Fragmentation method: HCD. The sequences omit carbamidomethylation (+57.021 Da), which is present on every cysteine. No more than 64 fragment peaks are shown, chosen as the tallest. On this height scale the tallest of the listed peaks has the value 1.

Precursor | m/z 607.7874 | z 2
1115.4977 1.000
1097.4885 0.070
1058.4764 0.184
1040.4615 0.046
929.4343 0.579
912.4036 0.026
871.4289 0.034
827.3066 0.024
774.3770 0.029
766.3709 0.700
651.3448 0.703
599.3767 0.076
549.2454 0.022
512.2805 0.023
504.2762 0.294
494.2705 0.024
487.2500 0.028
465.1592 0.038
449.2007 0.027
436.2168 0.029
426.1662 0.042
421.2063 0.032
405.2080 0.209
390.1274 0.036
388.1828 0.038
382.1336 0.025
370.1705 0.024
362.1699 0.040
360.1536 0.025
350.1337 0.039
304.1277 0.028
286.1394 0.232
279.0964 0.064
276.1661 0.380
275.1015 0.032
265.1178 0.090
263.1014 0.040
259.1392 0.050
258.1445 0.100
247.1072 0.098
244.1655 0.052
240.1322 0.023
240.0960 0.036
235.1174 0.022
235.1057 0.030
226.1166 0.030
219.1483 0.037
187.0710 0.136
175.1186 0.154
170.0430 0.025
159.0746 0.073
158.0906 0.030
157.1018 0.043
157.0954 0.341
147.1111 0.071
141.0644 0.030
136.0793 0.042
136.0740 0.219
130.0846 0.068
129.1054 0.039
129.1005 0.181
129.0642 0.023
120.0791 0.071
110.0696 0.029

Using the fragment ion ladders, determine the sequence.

Precursor (2+) at m/z 607.7874: neutral mass 1213.560 Da.

y series, C-terminal residue first, counted from water plus a proton (19.018):
y1 175.1186: +156.1008 = R
y2 276.1661: +101.0475 = T
y3 405.2080: +129.0419 = E
y4 504.2762: +99.0682 = V
y5 651.3448: +147.0686 = F
y6 766.3709: +115.0261 = D
y7 929.4343: +163.0634 = Y
y8 1058.4764: +129.0421 = E
y9 1115.4977: +57.0213 = G
From: last y ion; to: whole peptide (MH+); difference: 99.07 = V

In the b series, reading runs from the N-terminus and begins at a proton (1.007):
b? 157.0954: +156.0881 = possibly R, or G + V
b? 286.1394: +129.0440 = E
b? 449.2007: +163.0613 = Y
b? 1040.4615: +591.2608 = residues left unassigned
From the last b ion to the whole peptide (MH+ - H2O): 156.10 = R

The peptide comes out as VGEYDFVETR, calculated mass 1213.562 Da.

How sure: near certain
Matched peaks: 1115.4977 y9; 651.3448 y5; 766.3709 y6; 929.4343 y7; 276.1661 y2; 157.0954 b2; 504.2762 y4; 286.1394 b3; 136.0740 immonium Y; 405.2080 y3; 1058.4764 y8; 129.1005 a2; 175.1186 y1; 187.0710 internal-GE; 258.1445 a3; 159.0746 internal-GE-CO; 120.0791 immonium F; 1097.4885 y9-H2O; 279.0964 internal-YD; 259.1392 y2-NH3; 1040.4615 b9; 426.1662 internal-YDF; 362.1699 internal-DFV; 263.1014 internal-DF; 350.1337 internal-GEY; 388.1828 y3-NH3; 465.1592 internal-GEYD; 421.2063 a4; 158.0906 y1-NH3; 235.1057 internal-DF-CO; 487.2500 y4-NH3; 449.2007 b4; 912.4036 y7-NH3; 549.2454 y9-H2O^2